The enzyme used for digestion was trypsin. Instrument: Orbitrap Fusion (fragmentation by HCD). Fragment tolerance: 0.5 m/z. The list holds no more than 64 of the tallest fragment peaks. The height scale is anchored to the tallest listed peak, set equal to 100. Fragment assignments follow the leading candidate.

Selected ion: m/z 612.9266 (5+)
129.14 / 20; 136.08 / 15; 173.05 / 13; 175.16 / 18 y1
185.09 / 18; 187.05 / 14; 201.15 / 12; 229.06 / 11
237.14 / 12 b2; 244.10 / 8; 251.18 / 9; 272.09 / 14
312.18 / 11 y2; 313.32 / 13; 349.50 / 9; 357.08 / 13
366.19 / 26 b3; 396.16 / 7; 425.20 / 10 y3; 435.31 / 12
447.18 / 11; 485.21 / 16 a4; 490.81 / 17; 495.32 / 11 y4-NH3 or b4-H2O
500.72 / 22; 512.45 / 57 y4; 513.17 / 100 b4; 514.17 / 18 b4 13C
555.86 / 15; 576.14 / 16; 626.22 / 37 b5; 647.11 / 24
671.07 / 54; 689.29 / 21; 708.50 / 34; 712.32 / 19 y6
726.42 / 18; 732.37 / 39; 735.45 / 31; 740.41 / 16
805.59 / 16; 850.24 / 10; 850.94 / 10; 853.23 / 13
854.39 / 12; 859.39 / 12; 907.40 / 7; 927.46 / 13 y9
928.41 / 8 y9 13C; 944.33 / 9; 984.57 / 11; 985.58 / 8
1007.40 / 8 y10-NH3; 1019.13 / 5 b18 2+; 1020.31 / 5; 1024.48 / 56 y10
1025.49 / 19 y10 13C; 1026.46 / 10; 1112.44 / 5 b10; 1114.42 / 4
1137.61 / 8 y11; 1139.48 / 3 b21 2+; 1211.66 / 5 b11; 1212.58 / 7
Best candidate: (+27.99)-HAEFLAQDDGVIHLLHVLPGSASLSLHR (very likely, 85%)
Modifications: formylation on the N-terminus
Molecular formula: C137H214N40O40
Calculated monoisotopic mass: 3059.5941 Da
Precursor error: +0.8 ppm
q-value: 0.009
Neutral mass: 3059.597 Da
Residues whose order the peaks leave open: H1-A2, A6-G10, I12-V17, G20-S21, S23-L24